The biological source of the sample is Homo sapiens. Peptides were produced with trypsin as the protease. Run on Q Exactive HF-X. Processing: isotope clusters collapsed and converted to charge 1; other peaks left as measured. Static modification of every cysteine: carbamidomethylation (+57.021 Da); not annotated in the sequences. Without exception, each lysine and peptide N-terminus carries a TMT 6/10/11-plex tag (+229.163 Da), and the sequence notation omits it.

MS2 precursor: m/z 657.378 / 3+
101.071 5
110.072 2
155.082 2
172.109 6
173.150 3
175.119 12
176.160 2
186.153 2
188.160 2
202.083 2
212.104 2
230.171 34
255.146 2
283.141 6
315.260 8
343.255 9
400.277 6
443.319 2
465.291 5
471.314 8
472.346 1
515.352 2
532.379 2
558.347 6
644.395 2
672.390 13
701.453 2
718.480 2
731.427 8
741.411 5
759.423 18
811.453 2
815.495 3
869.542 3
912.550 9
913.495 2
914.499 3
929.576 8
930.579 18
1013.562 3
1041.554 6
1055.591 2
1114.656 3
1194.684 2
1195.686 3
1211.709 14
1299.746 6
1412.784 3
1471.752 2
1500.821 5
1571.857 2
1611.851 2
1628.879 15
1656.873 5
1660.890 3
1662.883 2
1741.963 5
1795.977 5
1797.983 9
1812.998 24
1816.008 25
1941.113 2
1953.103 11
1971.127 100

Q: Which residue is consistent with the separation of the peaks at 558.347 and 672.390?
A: The gap is 114.043, which matches asparagine (N), residue mass 114.043.

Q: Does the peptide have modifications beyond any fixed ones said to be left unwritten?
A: Negative.

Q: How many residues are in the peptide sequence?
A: 15 residues in total.

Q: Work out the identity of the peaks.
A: 175.119 y1 +R; 532.379 y2 +K; 718.480 y4 +SV; 929.576 y6 +PN; 465.291 y6^2; 1114.656 y8 +GQ; 1211.709 y9 +P; 1412.784 y11 +NS; 343.255 b1 +L; 400.277 b2 +G; 471.314 b3 +A; 558.347 b4 +S; 672.390 b5 +N; 759.423 b6 +S; 913.495 b8 +PG; 1041.554 b9 +Q; 515.352 y2-NH3; 701.453 y4-NH3; 815.495 y5-NH3; 912.550 y6-NH3; 1194.684 y9-NH3; 741.411 b6-H2O; 315.260 a1; 443.319 a3; 644.395 a5; 731.427 a6; 1013.562 a9; 283.141 int(PGQ); 101.071 Q immonium; 230.171 whole tag; 1195.686 y9-NH3 iso1

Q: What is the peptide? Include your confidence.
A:
* LGASNSPGQPNSVKR - very strong, 99%

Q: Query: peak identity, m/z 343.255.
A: m/z 343.255 represents b1, namely the first residue (L), charge 1+.

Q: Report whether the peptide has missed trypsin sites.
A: missed=1; after K14.